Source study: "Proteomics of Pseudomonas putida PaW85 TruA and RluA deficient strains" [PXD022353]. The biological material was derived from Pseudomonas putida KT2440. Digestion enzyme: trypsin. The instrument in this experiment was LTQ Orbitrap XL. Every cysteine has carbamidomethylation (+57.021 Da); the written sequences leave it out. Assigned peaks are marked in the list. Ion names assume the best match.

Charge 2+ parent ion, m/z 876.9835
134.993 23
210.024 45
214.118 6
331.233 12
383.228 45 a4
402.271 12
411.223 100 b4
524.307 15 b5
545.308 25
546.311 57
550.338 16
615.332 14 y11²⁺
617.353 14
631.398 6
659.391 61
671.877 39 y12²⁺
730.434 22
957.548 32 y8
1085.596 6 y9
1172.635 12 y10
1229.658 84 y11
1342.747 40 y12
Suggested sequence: [Gln->pyro-Glu]-QSLVLGSQAQVENLRK
ID confidence: probable
Competing matches: n/a
Modifications: cyclisation to pyroglutamate on the N-terminus; Calculated mass: 1751.9530 Da; Precursor error: -0.3 ppm; Intensity explained: 56%; Cleavages seen: 5 of 15; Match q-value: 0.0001; Source protein: GTP pyrophosphokinase (relA, Q88MB8); Residues: 133-148; Species: Pseudomonas putida; Observed mass: 1751.952 Da